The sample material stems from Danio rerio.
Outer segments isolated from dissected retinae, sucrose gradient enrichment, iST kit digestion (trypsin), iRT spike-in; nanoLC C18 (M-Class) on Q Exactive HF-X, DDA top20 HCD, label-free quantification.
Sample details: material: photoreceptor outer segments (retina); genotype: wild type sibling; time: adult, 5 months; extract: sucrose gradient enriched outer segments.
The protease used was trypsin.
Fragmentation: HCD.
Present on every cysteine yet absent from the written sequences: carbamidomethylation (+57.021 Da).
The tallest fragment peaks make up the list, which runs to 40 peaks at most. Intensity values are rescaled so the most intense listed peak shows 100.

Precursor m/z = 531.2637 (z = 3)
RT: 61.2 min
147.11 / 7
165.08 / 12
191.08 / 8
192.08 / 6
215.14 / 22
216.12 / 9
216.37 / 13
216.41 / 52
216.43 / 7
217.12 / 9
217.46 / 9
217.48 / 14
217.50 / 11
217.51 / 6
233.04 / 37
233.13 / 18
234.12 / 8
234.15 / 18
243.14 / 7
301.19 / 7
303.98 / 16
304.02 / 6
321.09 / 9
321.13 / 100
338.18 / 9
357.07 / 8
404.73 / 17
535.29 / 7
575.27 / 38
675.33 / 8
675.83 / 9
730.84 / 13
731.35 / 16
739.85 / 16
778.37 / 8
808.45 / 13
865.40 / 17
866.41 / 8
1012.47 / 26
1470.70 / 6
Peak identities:
ion	m/z
y1	147.11
a2	215.14
b2	243.14
y3	301.19
internal SIH	338.18
y5	535.29
y10^2	575.27
y12^2	675.33
y12^2 iso1	675.83
y13-H2O^2	730.84
y13-H2O^2 iso1	731.35
y13^2	739.85
y7	778.37
y8	865.40
y9	1012.47
Best match: IESIHFSDQFSGPK (confidence 99%)
Mods: none
Calculated monoisotopic mass: 1590.7678 Da
Explained intensity: 33%
Bond coverage: 9 of 13
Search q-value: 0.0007
Protein match: PAT complex subunit CCDC47 (ccdc47, Q66I12)
Location: 331-344
Organism: Danio rerio
Measured neutral mass: 1590.769 Da